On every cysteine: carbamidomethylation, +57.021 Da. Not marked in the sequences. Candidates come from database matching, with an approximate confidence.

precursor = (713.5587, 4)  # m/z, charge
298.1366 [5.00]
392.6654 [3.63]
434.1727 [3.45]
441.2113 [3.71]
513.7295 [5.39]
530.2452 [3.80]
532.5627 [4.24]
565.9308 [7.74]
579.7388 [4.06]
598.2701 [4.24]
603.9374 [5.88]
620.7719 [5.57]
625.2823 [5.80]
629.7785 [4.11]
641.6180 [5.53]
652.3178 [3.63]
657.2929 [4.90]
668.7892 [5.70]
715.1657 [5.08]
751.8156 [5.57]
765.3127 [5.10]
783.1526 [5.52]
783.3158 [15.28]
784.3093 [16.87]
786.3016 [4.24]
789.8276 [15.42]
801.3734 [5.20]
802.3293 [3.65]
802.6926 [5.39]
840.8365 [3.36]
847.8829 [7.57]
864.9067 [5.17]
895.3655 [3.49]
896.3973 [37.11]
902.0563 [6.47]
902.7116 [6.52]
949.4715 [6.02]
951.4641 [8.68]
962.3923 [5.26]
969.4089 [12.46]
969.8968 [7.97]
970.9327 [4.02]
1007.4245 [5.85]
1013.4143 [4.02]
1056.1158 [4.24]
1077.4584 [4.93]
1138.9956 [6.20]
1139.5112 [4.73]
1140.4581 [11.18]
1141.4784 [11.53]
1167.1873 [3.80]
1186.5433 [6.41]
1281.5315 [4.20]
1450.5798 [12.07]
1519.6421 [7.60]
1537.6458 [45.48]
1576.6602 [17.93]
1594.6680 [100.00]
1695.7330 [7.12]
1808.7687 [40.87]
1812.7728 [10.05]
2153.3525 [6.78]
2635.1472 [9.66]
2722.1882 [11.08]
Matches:
- ESDDKPEIEDVGSDEEEEEKKDGDK: 0.90
Elemental formula: C114H179N29O56; Error: +0.2 ppm; Share of listed intensity explained: 55%; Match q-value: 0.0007; Measured neutral mass: 2850.206 Da; Residues whose order the peaks leave open: D3-K5, P6-I8, S13-K25
Peak identities:
298.1366 [5.00] = ?
392.6654 [3.63] = ?
434.1727 [3.45] = ?
441.2113 [3.71] = ?
513.7295 [5.39] = ?
530.2452 [3.80] = y9-H2O 2+
532.5627 [4.24] = ?
565.9308 [7.74] = ?
579.7388 [4.06] = b10 2+
598.2701 [4.24] = ?
603.9374 [5.88] = ?
620.7719 [5.57] = b11-NH3 2+
625.2823 [5.80] = ?
629.7785 [4.11] = ?
641.6180 [5.53] = ?
652.3178 [3.63] = ?
657.2929 [4.90] = ?
668.7892 [5.70] = ?
715.1657 [5.08] = ?
751.8156 [5.57] = ?
765.3127 [5.10] = ?
783.1526 [5.52] = ?
783.3158 [15.28] = b7-H2O
784.3093 [16.87] = b7-NH3
786.3016 [4.24] = ?
789.8276 [15.42] = ?
801.3734 [5.20] = ?
802.3293 [3.65] = ?
802.6926 [5.39] = ?
840.8365 [3.36] = ?
847.8829 [7.57] = ?
864.9067 [5.17] = ?
895.3655 [3.49] = ?
896.3973 [37.11] = b8-H2O
902.0563 [6.47] = ?
902.7116 [6.52] = ?
949.4715 [6.02] = ?
951.4641 [8.68] = ?
962.3923 [5.26] = ?
969.4089 [12.46] = y17 2+
969.8968 [7.97] = ?
970.9327 [4.02] = ?
1007.4245 [5.85] = ?
1013.4143 [4.02] = ?
1056.1158 [4.24] = ?
1077.4584 [4.93] = ?
1138.9956 [6.20] = y20 2+
1139.5112 [4.73] = ?
1140.4581 [11.18] = b10-H2O
1141.4784 [11.53] = ?
1167.1873 [3.80] = ?
1186.5433 [6.41] = ?
1281.5315 [4.20] = ?
1450.5798 [12.07] = ?
1519.6421 [7.60] = y13-H2O
1537.6458 [45.48] = y13
1576.6602 [17.93] = y14-H2O
1594.6680 [100.00] = y14
1695.7330 [7.12] = ?
1808.7687 [40.87] = y16
1812.7728 [10.05] = ?
2153.3525 [6.78] = ?
2635.1472 [9.66] = y23
2722.1882 [11.08] = y24

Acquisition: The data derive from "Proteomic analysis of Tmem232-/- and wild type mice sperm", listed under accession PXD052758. Species sampled: Mus musculus. Experimental condition: material: sperm from caudal epididymis; time: 8 weeks old; multiplexed genotypes: Tmem232 knockout and wild type. The peptides come from proteins digested with trypsin. The spectra were recorded on timsTOF Pro. Processing: isotope clusters collapsed and converted to charge 1; other peaks left as measured.